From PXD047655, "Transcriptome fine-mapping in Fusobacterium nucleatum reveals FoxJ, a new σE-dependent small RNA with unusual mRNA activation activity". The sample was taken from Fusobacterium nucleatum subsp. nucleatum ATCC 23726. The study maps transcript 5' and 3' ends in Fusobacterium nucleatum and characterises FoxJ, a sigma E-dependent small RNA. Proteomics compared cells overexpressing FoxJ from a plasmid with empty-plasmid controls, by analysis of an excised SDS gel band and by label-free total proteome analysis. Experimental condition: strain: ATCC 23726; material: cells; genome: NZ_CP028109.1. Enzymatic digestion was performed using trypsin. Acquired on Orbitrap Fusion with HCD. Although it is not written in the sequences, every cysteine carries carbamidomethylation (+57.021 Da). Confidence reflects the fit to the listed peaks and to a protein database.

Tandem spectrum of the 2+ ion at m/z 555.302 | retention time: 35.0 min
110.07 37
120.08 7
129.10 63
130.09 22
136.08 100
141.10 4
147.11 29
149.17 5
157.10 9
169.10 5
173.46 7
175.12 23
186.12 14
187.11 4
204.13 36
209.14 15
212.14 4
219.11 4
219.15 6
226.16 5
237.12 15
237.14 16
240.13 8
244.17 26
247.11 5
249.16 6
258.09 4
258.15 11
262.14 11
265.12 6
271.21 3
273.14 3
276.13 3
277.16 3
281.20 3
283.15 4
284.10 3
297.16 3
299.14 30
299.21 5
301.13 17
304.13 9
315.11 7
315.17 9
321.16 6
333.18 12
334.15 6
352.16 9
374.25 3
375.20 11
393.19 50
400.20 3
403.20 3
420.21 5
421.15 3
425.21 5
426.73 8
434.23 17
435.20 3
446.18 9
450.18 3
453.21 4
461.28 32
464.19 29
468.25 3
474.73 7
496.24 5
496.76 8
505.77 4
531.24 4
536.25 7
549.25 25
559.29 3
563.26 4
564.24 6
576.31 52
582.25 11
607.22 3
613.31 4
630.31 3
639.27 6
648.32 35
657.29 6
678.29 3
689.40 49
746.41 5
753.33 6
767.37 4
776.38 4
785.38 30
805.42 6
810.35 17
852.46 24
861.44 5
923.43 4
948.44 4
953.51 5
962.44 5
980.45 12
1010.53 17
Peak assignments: y1 175.12; y3 374.25; y4 461.28; y5 576.31; y6 689.40; y7 852.46; y7^2 426.73; y8 953.51; y9 1010.53; y9^2 505.77; b2 157.10; b3 258.15; y5-17 559.29; y9-18^2 496.76; b3-18 240.13; b4-18 403.20; a2 129.10; Y immonium 136.08
Possible identities:
1. VGTYIDSAKR	firm, 99%
Mods: none
Formula: C48H80N14O16
Monoisotopic mass: 1108.5877 Da
Explained intensity: 34%
Organism: Fusobacterium nucleatum
Order taken from the database: A8-K9
Likely also present: KGIGPCYADK, 2+, precursor 554.78. Ions: y1 147.11; b2 186.12; y2 262.14; b3 299.21; y3 333.18; y4 496.24; b6 613.31; y6 753.33; b7 776.38; y7 810.35; y8 923.43; b9 962.44; y9 980.45